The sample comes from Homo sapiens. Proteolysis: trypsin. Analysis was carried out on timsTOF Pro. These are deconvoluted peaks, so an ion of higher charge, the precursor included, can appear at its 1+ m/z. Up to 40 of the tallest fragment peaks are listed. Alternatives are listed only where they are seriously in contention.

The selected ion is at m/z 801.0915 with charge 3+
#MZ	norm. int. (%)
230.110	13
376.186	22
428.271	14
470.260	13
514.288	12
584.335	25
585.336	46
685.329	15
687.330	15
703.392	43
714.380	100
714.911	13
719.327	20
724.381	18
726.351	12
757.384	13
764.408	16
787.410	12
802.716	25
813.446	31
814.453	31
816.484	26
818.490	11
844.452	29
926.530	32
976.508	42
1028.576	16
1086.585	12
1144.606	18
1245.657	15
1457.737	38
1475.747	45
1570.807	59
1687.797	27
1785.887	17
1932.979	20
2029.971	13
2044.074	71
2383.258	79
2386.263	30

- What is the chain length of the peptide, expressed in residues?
  The peptide is 20 residues long.

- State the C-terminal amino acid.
  Asparagine, written N.

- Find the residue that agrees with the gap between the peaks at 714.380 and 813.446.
  With a residue mass of 99.068, valine (V) matches the gap of 99.066.

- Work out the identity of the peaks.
  * 230.110 = y2
* 428.271 = b3
* 514.288 = y9 2+
* 585.336 = y5
* 703.392 = b5
* 714.380 = y6
* 813.446 = y7
* 814.453 = y7 M+1
* 816.484 = b6
* 844.452 = b14 2+
* 926.530 = y8
* 976.508 = b7
* 1086.585 = b18 2+
* 1144.606 = b9
* 1245.657 = b10
* 1457.737 = b12-H2O
* 1475.747 = b12
* 1570.807 = b13-H2O
* 2044.074 = b17

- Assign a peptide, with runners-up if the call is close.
  KWIFQIC(cam)PATETIVENLKPN (prob. 0.99)

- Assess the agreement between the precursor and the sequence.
  +0.6 ppm, based on a calculated m/z of 801.0910.

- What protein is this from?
  Target of Nesh-SH3 (ABI3BP, Q7Z7G0), residues 168 to 187.

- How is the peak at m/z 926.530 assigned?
  The ion y8 gives the peak at m/z 926.530; it corresponds to the last 8 residues (IVENLKPN), charge 1+.

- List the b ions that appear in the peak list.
  b3, b5, b6, b7, b9, b10, b12, b14, b17 and b18.